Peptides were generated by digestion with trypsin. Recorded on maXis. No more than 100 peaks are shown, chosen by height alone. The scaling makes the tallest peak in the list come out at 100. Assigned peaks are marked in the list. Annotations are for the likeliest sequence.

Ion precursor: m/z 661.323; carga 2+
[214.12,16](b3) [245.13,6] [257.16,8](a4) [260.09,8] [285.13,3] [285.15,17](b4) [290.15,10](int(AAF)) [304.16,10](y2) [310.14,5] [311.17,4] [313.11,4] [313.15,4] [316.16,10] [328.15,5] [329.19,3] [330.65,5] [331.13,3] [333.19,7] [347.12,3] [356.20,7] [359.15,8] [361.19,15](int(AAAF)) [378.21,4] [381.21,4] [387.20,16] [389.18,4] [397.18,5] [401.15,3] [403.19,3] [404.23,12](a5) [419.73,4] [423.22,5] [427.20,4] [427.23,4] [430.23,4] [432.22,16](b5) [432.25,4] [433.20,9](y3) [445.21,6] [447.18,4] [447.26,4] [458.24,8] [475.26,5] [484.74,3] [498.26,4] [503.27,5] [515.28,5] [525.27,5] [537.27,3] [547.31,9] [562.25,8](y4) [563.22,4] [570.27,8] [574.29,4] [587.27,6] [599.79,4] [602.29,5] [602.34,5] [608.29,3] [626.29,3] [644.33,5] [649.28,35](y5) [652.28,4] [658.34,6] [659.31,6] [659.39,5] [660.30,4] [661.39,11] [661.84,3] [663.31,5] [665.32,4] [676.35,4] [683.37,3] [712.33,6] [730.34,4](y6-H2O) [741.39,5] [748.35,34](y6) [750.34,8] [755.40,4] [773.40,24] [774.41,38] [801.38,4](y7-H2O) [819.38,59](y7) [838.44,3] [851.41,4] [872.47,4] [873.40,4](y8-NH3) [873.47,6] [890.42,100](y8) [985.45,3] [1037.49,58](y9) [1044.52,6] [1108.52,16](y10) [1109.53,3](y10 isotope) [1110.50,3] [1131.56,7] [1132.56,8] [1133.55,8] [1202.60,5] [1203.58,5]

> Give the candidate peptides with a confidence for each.
AAAAFAAVSEEER (firm)

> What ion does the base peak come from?
The m/z 890.42 peak is y8, meaning the last 8 residues (AAVSEEER), charge 1+.